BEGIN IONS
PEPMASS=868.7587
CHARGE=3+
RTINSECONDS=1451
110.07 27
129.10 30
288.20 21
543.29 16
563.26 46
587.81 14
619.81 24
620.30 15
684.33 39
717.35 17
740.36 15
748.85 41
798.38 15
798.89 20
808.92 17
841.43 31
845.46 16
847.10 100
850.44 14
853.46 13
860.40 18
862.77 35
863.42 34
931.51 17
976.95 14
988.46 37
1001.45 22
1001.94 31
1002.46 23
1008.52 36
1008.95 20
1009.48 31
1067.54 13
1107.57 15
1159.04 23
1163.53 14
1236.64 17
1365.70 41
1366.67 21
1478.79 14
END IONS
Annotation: 288.20 -> y(2), 845.46 -> y(7), 1008.52 -> y(8), 1107.57 -> y(9), 1236.64 -> y(10), 1365.70 -> y(11), 1478.79 -> y(12), 860.40 -> b(8), 988.46 -> b(9), 563.26 -> b(10)²⁺, 619.81 -> b(11)²⁺, 684.33 -> b(12)²⁺, 748.85 -> b(13)²⁺, 798.38 -> b(14)²⁺, 1001.45 -> b(17)²⁺, 863.42 -> y(14)-H2O²⁺, 862.77 -> precursor-NH3³⁺, 110.07 -> H immonium, 798.89 -> b(14)²⁺ iso1
Call: RAGEM(ox)EAVQHLEEVYENKGEIR as its M+1 isotope - 0.90
PTMs: oxidation on M5 | Calculated monoisotopic mass: 2602.2446 Da | Matched intensity: 51% | Organism: Acididesulfobacillus acetoxydans | Precursor neutral mass: 2603.254 Da (M+1 peak)

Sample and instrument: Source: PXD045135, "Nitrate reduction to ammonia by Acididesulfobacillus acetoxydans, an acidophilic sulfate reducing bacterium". Species: Acididesulfobacillus acetoxydans. Sample conditions: strain: DSM 29876; material: cells; medium: anoxic basal medium with glycerol and yeast extract; time: mid-exponential phase; treatment: sulfate as electron acceptor (20 mM sulfate). Peptides were produced with trypsin as the protease. The instrument in this experiment was Orbitrap Exploris 480; ions were fragmented by HCD.